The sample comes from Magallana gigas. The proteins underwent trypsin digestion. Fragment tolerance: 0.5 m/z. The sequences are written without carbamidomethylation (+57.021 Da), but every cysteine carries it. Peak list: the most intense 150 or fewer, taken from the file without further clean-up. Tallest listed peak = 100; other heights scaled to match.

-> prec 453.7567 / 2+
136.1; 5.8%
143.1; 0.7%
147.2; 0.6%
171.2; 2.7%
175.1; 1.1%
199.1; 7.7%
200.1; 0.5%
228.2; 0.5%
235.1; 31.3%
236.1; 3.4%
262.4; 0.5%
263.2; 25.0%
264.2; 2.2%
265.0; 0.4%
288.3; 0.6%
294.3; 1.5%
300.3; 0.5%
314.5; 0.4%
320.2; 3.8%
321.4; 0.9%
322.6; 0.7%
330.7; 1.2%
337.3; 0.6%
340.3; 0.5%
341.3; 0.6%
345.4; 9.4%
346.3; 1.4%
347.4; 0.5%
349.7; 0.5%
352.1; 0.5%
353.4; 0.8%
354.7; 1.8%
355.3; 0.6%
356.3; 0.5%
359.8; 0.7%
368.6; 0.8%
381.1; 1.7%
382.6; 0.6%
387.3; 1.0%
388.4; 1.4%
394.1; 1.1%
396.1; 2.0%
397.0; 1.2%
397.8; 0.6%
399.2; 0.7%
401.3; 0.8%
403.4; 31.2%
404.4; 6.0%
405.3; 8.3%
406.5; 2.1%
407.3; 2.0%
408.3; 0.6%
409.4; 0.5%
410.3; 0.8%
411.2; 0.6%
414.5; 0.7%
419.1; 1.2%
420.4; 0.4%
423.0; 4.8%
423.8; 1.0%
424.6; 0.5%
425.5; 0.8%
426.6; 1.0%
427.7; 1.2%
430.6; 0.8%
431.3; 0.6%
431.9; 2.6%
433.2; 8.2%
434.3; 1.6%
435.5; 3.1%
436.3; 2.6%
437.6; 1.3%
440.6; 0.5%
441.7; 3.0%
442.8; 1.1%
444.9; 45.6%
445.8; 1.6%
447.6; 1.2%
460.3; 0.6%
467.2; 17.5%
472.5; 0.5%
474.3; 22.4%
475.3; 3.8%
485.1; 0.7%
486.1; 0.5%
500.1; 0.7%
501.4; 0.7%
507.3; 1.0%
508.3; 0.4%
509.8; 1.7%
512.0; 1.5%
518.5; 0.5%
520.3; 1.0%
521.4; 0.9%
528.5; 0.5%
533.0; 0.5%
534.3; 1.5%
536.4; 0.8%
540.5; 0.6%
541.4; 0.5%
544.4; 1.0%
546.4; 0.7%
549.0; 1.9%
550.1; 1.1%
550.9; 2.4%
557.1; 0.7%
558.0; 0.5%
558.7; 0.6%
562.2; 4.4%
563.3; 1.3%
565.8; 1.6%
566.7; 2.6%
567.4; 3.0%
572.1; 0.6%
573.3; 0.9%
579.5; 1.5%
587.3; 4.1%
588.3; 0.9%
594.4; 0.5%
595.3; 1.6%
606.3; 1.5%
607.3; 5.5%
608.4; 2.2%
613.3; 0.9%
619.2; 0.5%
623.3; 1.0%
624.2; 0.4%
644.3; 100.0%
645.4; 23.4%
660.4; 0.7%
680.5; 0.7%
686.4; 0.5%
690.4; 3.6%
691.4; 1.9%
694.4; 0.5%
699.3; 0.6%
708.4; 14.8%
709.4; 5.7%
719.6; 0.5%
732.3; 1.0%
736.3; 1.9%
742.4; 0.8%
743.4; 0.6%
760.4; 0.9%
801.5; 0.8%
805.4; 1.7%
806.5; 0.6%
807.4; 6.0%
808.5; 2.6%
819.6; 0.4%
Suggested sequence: VYGIEGLR, 85% or VYGLEGLR, 15%
Mods: none | Formula: C41H67N11O12 | Theoretical neutral mass: 905.4971 Da | Precursor error: +2.0 ppm | Explained intensity: 58%
Fragment annotation under the best match:
y6: 644.3
parent-H2O^2: 444.9
a2: 235.1
b2: 263.2
y6 M+1: 645.4
y4: 474.3
y3: 345.4
a4: 405.3
b4: 433.2
y7: 807.4
imm(Y): 136.1
b5: 562.2
y5: 587.3
b3: 320.2
y4 M+1: 475.3
y7 M+1: 808.5
b4 M+1: 434.3
b5 M+1: 563.3
y5 M+1: 588.3